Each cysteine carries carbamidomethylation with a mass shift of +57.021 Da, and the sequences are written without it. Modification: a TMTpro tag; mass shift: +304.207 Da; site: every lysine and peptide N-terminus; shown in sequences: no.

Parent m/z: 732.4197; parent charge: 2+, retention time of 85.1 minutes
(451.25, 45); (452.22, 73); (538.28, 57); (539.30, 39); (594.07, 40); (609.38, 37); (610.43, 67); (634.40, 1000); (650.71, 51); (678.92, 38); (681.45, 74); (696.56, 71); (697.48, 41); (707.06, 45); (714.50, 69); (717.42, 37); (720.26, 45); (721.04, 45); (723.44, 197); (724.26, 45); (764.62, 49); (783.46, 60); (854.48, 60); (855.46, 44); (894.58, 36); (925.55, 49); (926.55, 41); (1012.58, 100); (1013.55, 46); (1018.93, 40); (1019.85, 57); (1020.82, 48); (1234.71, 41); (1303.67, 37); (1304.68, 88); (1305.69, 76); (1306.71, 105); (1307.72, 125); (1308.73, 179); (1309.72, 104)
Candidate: FSAASSASK
Certainty: very strong
Modified residues: only the fixed ones | Formula: C52[13C]14H108N12[15N]4O20 | Explained intensity: 31% | Protein's organism: Homo sapiens | Residues whose order the peaks leave open: none
Ions assigned:
723.44 prec-H2O^2
1012.58 y8
681.45 b4
452.22 b1
696.56 y4
610.43 b3
854.48 y6
783.46 y5
538.28 y2
925.55 y7
1013.55 b8
451.25 y1
855.46 b6
697.48 y4+i
926.55 b7
539.30 b2
609.38 y3

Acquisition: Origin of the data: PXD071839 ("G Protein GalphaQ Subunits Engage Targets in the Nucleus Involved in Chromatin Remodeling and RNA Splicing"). This sample is of Homo sapiens origin. Experimental condition: strain: HEK293A; material: cells; extract: streptavidin pulldown of biotinylated proteins; multiplexed conditions: Galphaq(Q209L)-TurboID, Galphaq(wild type)-TurboID, TurboID-CaaX control. Peptides were produced with trypsin as the protease. MS instrument: Orbitrap Fusion | fragmentation: CID. Expect fragment mass errors of up to 0.5 m/z.